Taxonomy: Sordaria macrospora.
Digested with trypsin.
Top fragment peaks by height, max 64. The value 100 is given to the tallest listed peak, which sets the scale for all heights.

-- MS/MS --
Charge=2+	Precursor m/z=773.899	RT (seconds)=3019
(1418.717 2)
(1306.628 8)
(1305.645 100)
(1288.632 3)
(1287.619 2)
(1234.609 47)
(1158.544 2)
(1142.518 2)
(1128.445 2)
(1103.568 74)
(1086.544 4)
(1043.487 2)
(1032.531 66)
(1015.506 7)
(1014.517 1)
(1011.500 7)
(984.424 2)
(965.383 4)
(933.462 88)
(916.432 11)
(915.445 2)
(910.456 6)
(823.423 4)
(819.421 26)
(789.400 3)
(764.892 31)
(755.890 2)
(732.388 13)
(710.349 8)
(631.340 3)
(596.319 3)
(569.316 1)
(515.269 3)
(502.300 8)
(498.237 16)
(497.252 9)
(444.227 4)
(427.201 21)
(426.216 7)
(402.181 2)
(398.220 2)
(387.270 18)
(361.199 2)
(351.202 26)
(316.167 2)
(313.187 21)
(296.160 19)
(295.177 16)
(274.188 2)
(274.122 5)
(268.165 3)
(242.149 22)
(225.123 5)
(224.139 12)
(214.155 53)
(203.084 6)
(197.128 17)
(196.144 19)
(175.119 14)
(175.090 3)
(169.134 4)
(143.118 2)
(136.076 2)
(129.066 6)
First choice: QIAMAVNSTEDLVR, very high, 99%
Modified residues: none | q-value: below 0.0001 | From protein: Carbamoyl phosphate synthase arginine-specific large chain, mitochondrial (SMACR_04331, A0A8S9A1H8) | Residues: 539-552 | Protein's organism: Sordaria macrospora
Identified fragments:
* 175.12 = y1
* 274.19 = y2
* 387.27 = y3
* 502.30 = y4
* 631.34 = y5
* 732.39 = y6
* 819.42 = y7
* 933.46 = y8
* 1032.53 = y9
* 1103.57 = y10
* 1234.61 = y11
* 1305.65 = y12
* 1418.72 = y13
* 242.15 = b2
* 313.19 = b3
* 444.23 = b4
* 515.27 = b5
* 915.45 = y8-H2O
* 916.43 = y8-NH3
* 1014.52 = y9-H2O
* 1015.51 = y9-NH3
* 1086.54 = y10-NH3
* 224.14 = b2-H2O
* 225.12 = b2-NH3
* 295.18 = b3-H2O
* 296.16 = b3-NH3
* 426.22 = b4-H2O
* 427.20 = b4-NH3
* 497.25 = b5-H2O
* 498.24 = b5-NH3
* 596.32 = b6-H2O
* 1142.52 = b11-H2O
* 214.16 = a2
* 764.89 = prec-H2O++
* 175.09 = int(AM-CO)
* 203.08 = int(AM)
* 274.12 = int(AMA)
* 316.17 = int(IAM)